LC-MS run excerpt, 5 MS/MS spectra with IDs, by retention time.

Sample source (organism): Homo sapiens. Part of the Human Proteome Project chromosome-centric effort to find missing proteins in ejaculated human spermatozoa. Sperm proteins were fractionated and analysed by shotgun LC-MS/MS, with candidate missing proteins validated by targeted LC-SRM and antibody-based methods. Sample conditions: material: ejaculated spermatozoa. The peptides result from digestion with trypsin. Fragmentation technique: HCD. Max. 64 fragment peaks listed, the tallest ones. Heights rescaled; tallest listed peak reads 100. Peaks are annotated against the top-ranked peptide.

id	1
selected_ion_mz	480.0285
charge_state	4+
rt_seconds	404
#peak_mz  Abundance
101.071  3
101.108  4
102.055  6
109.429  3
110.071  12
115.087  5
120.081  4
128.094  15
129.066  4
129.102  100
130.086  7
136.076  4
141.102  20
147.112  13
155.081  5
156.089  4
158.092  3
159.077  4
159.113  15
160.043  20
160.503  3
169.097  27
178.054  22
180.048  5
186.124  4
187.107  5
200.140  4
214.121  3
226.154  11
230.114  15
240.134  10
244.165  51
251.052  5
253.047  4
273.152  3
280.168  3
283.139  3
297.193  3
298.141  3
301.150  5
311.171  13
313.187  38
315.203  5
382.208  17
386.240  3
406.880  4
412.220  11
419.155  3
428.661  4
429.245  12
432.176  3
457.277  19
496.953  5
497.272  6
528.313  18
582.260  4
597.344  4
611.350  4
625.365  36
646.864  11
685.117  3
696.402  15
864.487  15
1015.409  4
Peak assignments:
- y1 +K, 147.112
- y2 +P, 244.165
- y3 +A, 315.203
- y4 +A, 386.240
- y5 +A, 457.277
- y6 +A, 528.313
- y7 +P, 625.365
- y7^2, 313.187
- y8 +A, 696.402
- y11^2 +PAE, 497.272
- y16^3, 496.953
- b5, 429.245
- b13^2, 611.350
- b14^2 +A, 646.864
- y1-18, 129.102
- y1-17, 130.086
- y2-18, 226.154
- y3-18, 297.193
- b5-17, 412.220
- a1, 101.108
- int. TGA, 230.114
- int. AAP, 240.134
- int. PAE, 298.141
- int. TGAA, 301.150
- int. AAPA, 311.171
- int. PAAAA, 382.208
- imm E, 102.055
Interpretation: KTGAAPAKAKPAEAPAAAAPK
Posterior probability: 0.99
Formula: C85H145N25O25
Theoretical neutral mass: 1916.0843 Da
Precursor neutral mass: 1916.085 Da

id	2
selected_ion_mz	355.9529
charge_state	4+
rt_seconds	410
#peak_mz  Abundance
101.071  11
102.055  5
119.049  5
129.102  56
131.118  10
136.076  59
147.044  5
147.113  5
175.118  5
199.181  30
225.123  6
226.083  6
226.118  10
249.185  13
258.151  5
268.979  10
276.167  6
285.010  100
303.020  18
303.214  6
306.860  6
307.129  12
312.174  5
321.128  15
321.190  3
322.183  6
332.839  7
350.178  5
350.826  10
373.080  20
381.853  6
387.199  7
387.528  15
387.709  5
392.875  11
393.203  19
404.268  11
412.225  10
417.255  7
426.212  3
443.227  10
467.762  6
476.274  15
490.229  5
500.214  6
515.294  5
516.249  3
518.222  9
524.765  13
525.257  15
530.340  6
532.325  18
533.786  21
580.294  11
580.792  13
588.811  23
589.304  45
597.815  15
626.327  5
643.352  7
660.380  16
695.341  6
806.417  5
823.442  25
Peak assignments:
- y1 +K, 147.113
- y2 +R, 303.214
- y4 +QT, 532.325
- y5 +Q, 660.380
- y6 +Y, 823.442
- y6^2, 412.225
- y7^2 +K, 476.274
- y8^2 +D, 533.786
- y9^2 +Q, 597.815
- y1-18, 129.102
- y4-17, 515.294
- y4-17^2, 258.151
- y5-17, 643.352
- y5-17^2, 322.183
- y6-17, 806.417
- y7-17^2, 467.762
- y9-18^2, 588.811
- y9-17^2, 589.304
- a2, 199.181
- imm Q, 101.071
- imm Y, 136.076
Interpretation: LIQDKYQQTRK
Posterior probability: 0.99
Formula: C62H105N19O19
Theoretical neutral mass: 1419.7834 Da
Precursor neutral mass: 1419.782 Da

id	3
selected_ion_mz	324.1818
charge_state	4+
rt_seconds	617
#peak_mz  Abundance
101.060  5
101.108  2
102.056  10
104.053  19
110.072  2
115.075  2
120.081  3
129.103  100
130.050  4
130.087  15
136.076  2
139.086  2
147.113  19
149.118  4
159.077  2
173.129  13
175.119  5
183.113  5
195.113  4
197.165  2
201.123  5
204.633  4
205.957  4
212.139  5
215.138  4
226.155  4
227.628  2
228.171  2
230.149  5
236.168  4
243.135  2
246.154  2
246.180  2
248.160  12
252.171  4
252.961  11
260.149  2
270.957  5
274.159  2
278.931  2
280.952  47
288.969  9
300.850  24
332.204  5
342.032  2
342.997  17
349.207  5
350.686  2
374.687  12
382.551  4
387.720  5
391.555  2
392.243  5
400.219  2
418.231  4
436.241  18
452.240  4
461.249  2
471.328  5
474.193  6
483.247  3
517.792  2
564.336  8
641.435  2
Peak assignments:
- y1 +K, 147.113
- y2 +T, 248.160
- y3 +T, 349.207
- y4 +S, 436.241
- y5 +K, 564.336
- y6^2 +V, 332.204
- y8^2 +EE, 461.249
- y9^2 +I, 517.792
- y1-18, 129.103
- y1-17, 130.087
- y2-18, 230.149
- y4-18, 418.231
- y5-17^2, 274.159
- y7-18^2, 387.720
- y8-18^2, 452.240
- imm K, 101.108
- imm E, 102.056
- imm M, 104.053
Interpretation: MKIEEVKSTTK
Posterior probability: 0.99
Formula: C55H100N14O19S
Theoretical neutral mass: 1292.7010 Da
Precursor neutral mass: 1292.698 Da

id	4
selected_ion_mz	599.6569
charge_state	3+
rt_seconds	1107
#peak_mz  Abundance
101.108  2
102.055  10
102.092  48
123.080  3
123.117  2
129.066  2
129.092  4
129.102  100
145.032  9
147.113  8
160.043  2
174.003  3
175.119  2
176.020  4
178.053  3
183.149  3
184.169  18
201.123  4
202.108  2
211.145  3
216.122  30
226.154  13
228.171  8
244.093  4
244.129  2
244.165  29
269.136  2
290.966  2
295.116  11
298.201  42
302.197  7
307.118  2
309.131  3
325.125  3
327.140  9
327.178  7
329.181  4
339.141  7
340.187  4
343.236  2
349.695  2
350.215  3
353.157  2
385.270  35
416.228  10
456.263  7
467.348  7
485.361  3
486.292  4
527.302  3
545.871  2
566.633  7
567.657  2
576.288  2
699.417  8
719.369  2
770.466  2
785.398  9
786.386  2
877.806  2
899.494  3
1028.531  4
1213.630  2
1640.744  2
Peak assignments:
- y1 +K, 147.113
- y2 +P, 244.165
- y3 +V, 343.236
- y6 +PKM, 699.417
- y6^2, 350.215
- y7 +A, 770.466
- y8 +E, 899.494
- y9 +E, 1028.531
- y11 +NA, 1213.630
- y15^2, 785.398
- y16^3 +K, 566.633
- b2 +VK, 228.171
- b7^2, 349.695
- y1-18, 129.102
- y2-18, 226.154
- y4-18, 456.263
- b2-17, 211.145
- b14-17^2, 719.369
- imm K, 101.108
- imm E, 102.055
Interpretation: VKGADINAEEAPKMVPK
Posterior probability: 0.99
Formula: C78H133N21O25S
Theoretical neutral mass: 1795.9502 Da
Precursor neutral mass: 1795.949 Da

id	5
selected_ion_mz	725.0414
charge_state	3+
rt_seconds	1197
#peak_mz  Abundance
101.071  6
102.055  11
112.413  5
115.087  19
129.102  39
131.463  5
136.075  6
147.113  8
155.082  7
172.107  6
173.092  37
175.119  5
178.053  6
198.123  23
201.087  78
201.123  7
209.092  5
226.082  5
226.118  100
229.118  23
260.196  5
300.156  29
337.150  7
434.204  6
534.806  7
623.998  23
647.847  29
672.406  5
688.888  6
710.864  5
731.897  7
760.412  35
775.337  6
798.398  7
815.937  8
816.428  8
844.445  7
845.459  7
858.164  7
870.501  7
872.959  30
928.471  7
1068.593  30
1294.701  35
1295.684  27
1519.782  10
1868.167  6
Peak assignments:
- y1 +K, 147.113
- y2 +I, 260.196
- y7, 870.501
- y9 +PT, 1068.593
- y9^2, 534.806
- y11 +PE, 1294.701
- y11^2, 647.847
- y13 +PQ, 1519.782
- y13^2, 760.412
- y15^2 +PQ, 872.959
- b2 +AE, 201.087
- b3 +V, 300.156
- y1-18, 129.102
- y14-17^2, 815.937
- y16-18^2, 928.471
- a2, 173.092
- int. PQ-28, 198.123
- int. EV-28, 201.123
- int. PQ, 226.118
- int. EV, 229.118
- imm Q, 101.071
- imm E, 102.055
Interpretation: AEVEPQPQPEPTPVREEIK
Posterior probability: 0.99
Formula: C95H153N25O33
Theoretical neutral mass: 2172.1063 Da
Precursor neutral mass: 2172.102 Da